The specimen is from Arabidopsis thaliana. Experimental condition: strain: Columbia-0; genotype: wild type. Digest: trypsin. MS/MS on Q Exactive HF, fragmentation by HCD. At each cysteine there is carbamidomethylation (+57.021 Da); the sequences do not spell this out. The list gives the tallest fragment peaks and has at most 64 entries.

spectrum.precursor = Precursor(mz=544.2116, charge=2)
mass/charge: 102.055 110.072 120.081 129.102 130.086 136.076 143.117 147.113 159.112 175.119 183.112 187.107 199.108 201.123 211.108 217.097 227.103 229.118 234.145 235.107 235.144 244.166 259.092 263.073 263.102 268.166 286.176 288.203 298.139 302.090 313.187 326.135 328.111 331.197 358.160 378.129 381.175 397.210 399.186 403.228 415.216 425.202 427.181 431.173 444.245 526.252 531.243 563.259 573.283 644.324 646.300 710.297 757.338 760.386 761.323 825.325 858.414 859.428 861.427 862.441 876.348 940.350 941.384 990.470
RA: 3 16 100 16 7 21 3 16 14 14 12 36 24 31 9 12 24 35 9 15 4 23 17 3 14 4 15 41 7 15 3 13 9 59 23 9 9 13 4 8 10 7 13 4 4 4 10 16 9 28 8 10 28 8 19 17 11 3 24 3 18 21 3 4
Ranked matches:
1) FDDM(ox)CDLR	0.99
Modifications: oxidation on M4 | Formula: C43H66N12O17S2 | Monoisotopic mass: 1086.4110 Da | Intensity explained: 31% | Neutral mass: 1086.409 Da | Order not shown by the fragments: none
Peak identities: 175.119 = y1; 288.203 = y2; 403.228 = y3; 563.259 = y4; 710.297 = y5; 825.325 = y6; 940.350 = y7; 263.102 = b2; 378.129 = b3; 646.300 = y5-CH4SO; 761.323 = y6-CH4SO; 876.348 = y7-CH4SO; 235.107 = a2; 120.081 = imm F